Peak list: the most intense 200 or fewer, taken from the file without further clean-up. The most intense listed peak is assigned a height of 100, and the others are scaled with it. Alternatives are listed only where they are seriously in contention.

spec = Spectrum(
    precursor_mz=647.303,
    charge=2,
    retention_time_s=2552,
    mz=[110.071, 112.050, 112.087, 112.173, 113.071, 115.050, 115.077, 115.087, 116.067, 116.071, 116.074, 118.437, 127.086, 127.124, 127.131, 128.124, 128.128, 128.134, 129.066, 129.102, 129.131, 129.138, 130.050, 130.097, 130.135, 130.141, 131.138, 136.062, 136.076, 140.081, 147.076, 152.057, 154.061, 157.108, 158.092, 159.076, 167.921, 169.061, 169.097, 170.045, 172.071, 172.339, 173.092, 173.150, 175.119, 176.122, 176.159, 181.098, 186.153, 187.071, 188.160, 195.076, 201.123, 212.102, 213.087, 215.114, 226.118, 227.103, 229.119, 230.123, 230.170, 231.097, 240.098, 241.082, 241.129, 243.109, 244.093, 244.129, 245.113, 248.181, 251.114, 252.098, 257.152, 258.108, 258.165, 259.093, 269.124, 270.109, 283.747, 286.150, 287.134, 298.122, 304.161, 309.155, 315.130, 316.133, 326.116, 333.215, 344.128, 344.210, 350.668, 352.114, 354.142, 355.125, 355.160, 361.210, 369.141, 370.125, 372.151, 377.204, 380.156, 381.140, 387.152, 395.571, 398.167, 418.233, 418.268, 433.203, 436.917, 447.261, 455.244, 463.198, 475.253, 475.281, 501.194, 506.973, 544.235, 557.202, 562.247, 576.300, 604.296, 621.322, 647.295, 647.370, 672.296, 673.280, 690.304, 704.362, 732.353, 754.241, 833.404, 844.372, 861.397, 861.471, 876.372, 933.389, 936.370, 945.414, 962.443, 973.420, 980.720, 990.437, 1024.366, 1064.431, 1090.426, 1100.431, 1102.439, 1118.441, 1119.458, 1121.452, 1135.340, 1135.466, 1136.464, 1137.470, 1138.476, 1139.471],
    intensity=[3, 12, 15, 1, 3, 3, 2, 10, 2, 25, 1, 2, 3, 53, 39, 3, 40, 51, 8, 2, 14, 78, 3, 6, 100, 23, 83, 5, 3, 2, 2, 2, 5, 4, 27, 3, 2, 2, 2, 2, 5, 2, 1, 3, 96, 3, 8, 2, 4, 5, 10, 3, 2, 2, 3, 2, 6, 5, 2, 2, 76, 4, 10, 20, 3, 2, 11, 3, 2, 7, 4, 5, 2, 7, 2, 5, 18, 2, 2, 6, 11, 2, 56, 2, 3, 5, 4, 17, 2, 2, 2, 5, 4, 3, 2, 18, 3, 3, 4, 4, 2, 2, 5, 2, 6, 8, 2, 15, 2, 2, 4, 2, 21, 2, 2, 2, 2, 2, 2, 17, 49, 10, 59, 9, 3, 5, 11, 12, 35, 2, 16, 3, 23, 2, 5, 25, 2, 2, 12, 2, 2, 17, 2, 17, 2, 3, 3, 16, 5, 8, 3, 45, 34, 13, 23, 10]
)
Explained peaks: 112.087: immonium R-17, 115.050: GG internal, 127.124: tag reporter, 127.131: tag reporter, 128.124: tag reporter, 128.128: tag reporter, 128.134: tag reporter, 129.131: tag reporter, 129.138: tag reporter, 130.135: tag reporter, 130.141: tag reporter, 131.138: tag reporter, 157.108: y1-18, 158.092: y1-17, 159.076: GE-28 internal, 169.061: GE-18 internal, 175.119: y1, 176.122: y1 isotope, 187.071: GE internal, 230.170: cleaved tag, 231.097: EE-28 internal, 240.098: EQ-18 internal, 241.082: EE-18 internal, 244.093: GGE internal, 258.108: EQ internal, 259.093: EE internal, 286.150: y2-18, 287.134: y2-17, 304.161: y2, 315.130: GEQ internal, 333.215: a1, 361.210: b1, 369.141: EQE-18 internal, 372.151: GGEQ internal, 387.152: EQE internal, 418.233: b2, 433.203: y3, 447.261: a3, 475.253: b3, 544.235: y4-18, 562.247: y4, 576.300: a4, 604.296: b4, 647.295: precursor(2+), 672.296: y5-18, 673.280: y5-17, 690.304: y5, 704.362: a5, 732.353: b5, 833.404: a6, 844.372: b6-17, 861.397: b6, 876.372: y7, 933.389: y8, 962.443: a7, 973.420: b7-17, 990.437: b7
Possible peptides:
  [TMT6plex]-MGGEQEEER [confident, 99%]
Molecular formula: C48[13C]4H85N14[15N]O21S | Share of listed intensity explained: 71% | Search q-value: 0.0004 | From protein: Nuclear migration protein nudC (NUDC, Q9Y266) | Species: Homo sapiens | Measured neutral mass: 1292.591 Da | Stretches of unproven order: none

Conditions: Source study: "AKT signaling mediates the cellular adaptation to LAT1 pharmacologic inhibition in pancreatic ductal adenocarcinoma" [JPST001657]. Organism(s): Homo sapiens. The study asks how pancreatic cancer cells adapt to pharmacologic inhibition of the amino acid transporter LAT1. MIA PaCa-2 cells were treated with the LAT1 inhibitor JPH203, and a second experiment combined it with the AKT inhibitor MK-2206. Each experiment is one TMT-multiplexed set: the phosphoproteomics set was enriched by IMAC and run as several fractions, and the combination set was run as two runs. Cell lysates digested, labelled with tandem mass tags, phosphopeptides enriched by immobilized metal affinity chromatography (stepwise elution fractions); LC-MS/MS on a Q Exactive with MS2-based TMT quantitation. Sample details: strain: MIA PaCa-2; material: cells. The digesting enzyme was trypsin. Mass spectrometer: Q Exactive.